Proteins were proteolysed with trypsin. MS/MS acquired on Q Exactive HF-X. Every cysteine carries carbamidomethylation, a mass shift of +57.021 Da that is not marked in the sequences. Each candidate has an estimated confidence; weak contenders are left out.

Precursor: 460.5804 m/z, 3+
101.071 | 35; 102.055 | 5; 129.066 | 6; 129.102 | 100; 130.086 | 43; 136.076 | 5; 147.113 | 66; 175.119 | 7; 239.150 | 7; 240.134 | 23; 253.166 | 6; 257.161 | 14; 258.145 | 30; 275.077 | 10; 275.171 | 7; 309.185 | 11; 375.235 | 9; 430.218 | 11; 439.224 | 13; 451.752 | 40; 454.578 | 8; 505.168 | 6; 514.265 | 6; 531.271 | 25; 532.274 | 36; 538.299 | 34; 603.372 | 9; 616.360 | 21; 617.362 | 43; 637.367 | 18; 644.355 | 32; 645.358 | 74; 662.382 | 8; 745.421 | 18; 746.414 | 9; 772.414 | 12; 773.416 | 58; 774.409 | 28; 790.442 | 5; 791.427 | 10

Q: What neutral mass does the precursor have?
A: A neutral mass of 1378.719 Da follows from (m/z − 1.00728) × 3.

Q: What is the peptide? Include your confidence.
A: EKDNQKVYSLR
How sure: almost certain

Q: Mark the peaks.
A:
imm(Q)	101.071
a1	102.055
imm(Y)	136.076
y1	175.119
b2-H2O	240.134
b2	258.145
y3	375.235
prec-H2O+++	454.578
y4	538.299
y5	637.367

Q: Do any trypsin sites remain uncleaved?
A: The number of missed sites is 2: after K2 and K6.

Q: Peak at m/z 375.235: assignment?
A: For m/z 375.235, the assignment is y3: the last 3 residues (SLR), charge 1+.

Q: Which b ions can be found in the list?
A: b2.